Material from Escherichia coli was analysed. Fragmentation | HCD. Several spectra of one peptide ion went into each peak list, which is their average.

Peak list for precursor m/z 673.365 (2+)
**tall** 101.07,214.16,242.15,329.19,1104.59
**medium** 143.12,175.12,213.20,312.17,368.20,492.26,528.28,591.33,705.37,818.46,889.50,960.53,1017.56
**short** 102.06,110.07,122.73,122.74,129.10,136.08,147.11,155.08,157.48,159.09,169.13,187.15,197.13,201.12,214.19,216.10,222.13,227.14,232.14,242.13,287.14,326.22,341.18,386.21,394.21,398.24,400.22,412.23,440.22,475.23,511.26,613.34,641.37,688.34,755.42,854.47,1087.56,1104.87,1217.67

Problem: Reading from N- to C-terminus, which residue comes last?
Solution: Arginine [R].

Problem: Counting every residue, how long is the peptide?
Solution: It contains 13 residues.

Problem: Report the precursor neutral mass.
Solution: Neutral mass: 1344.715 Da; formula: (m/z − 1.00728) × 2.

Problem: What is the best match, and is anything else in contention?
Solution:
  [Carbamidomethyl]-ALSGAALNVYPGR - 99%

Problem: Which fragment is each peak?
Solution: 175.12 y1 +R | 232.14 y2 +G | 492.26 y4 +YP | 591.33 y5 +V | 705.37 y6 +N | 818.46 y7 +L | 889.50 y8 +A | 960.53 y9 +A | 1104.59 y11 +SG | 1217.67 y12 +L | 242.15 b2 +[Carbamidomethyl]-AL | 386.21 b4 +SG | 528.28 b6 +AA | 641.37 b7 +L | 755.42 b8 +N | 854.47 b9 +V | 1017.56 b10 +Y | 312.17 y3-NH3 | 475.23 y4-NH3 | 688.34 y6-NH3 | 1087.56 y11-NH3 | 368.20 b4-H2O | 101.07 a1 | 214.16 a2 | 155.08 internal PG | 201.12 internal LS | 216.10 internal SGA | 287.14 internal SGAA | 398.24 internal ALNV | 136.08 Imm-Y

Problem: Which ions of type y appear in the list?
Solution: y1, y2, y4, y5, y6, y7, y8, y9, y11 and y12.

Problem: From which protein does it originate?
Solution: Ribose import ATP-binding protein RbsA (rbsA, P04983), residues 19 to 31.

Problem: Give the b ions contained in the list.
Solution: b2, b4, b6, b7, b8, b9 and b10.

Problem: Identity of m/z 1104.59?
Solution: That's y11 at m/z 1104.59, in other words the last 11 residues (SGAALNVYPGR), charge 1+.